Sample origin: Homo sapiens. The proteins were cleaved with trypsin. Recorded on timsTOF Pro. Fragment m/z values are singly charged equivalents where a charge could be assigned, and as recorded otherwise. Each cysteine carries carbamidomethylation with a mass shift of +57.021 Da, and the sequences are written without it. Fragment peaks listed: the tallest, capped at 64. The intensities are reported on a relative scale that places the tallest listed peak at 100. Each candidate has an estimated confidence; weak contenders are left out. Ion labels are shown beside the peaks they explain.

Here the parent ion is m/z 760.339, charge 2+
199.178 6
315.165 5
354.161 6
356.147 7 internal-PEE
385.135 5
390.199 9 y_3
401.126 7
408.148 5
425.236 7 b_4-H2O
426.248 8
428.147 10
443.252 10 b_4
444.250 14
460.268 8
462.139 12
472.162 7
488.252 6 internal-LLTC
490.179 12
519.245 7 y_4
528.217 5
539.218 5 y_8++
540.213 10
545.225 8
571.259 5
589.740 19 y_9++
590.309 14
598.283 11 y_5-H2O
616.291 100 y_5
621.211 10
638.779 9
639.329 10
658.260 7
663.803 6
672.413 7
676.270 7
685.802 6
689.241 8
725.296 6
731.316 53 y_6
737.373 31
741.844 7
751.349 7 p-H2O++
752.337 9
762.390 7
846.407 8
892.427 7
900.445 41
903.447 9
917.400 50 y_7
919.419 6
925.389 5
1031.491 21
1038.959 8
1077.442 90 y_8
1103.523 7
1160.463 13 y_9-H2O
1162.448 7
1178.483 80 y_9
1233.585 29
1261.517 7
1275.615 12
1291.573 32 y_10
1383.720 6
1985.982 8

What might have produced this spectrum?
1. DLLTCWDPEENK - 0.99